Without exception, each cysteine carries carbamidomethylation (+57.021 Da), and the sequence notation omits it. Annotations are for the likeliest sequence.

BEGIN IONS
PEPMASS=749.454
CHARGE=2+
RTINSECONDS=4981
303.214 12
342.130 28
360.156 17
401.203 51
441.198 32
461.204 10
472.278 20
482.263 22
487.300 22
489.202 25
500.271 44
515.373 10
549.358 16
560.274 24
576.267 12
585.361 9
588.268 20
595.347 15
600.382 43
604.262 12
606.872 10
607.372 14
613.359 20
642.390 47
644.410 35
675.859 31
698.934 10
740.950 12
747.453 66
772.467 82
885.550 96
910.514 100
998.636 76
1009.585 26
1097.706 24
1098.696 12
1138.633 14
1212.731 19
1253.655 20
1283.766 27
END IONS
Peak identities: 885.550 y7, 772.467 y6, 998.636 y8, 401.203 b4, 642.390 y11^2+, 500.271 b5, 644.410 y5, 1283.766 y11, 1097.706 y9, 482.263 b5-18, 613.359 b6, 472.278 a5, 1212.731 y10, 549.358 y9^2+, 595.347 b6-18, 607.372 y10^2+ isotope, 303.214 y2, 740.950 parent-17^2+, 515.373 y4, 606.872 y10^2+, 698.934 y12^2+, 585.361 a6
Match: TLADVIIQEVIKR [0.99]
PTMs: none; Molecular formula: C67H120N18O20; Monoisotopic mass: 1496.8926 Da; Bonds covered: 10 of 12; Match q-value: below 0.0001; Measured neutral mass: 1496.893 Da; Order not shown by the fragments: V10-I11, K12-R13

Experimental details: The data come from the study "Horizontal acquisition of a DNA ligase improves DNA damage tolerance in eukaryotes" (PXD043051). Sample from Adineta vaga. Sample details: material: whole animal soluble protein extract. Enzyme used for proteolysis: trypsin. The mass spectrometer was timsTOF Pro.